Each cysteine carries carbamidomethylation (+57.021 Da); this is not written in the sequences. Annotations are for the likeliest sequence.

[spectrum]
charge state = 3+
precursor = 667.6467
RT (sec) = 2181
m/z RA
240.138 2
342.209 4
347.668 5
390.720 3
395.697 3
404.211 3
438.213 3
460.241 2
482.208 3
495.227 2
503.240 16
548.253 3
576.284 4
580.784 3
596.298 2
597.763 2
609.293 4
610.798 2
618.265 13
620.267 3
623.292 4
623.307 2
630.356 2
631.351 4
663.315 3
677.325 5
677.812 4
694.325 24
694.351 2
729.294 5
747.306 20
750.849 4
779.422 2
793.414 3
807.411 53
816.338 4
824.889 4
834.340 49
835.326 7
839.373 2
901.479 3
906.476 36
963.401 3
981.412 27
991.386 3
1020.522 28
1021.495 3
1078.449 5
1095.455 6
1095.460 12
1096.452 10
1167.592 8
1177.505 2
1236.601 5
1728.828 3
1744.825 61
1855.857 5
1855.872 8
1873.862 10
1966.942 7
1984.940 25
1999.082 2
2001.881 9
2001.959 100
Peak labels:
m/z 503.240: y_4+
m/z 618.265: y_5+
m/z 747.306: y_6+
m/z 834.340: y_7+
m/z 981.412: y_8+
m/z 1095.455: y_9+
m/z 597.763: y_10++
m/z 438.213: b_4+
m/z 495.227: b_5+
m/z 623.292: b_7+
m/z 694.325: b_8+
m/z 347.668: b_8++
m/z 807.411: b_9+
m/z 404.211: b_9++
m/z 906.476: b_10+
m/z 1020.522: b_11+
m/z 1167.592: b_12+
m/z 729.294: y_6-H2O+
m/z 816.338: y_7-H2O+
m/z 963.401: y_8-H2O+
m/z 482.208: y_8-H2O++
m/z 1177.505: y_10-NH3+
m/z 395.697: b_9-NH3++
m/z 1236.601: b_13-H2O+
m/z 779.422: a_9+
Match: TQAHGGAALVNFSEDCPAR 0.99
Modified residues: only the fixed ones
Calculated mass: 1999.9170 Da
Error: +0.6 ppm
Matched intensity: 49%
Backbone bonds with an ion: 11 of 18
Observed mass: 1999.918 Da
Order not fixed by the main ion series: T1-H4, G6-A7, C16-R19

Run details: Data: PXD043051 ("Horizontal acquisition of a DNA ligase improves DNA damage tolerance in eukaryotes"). Material from Adineta vaga was analysed. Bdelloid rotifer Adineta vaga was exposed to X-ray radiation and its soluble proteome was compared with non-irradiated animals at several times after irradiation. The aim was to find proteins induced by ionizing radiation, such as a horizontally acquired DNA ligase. Experimental condition: material: whole animal soluble protein extract. The protein sample was treated with trypsin for digestion. Measured on timsTOF Pro.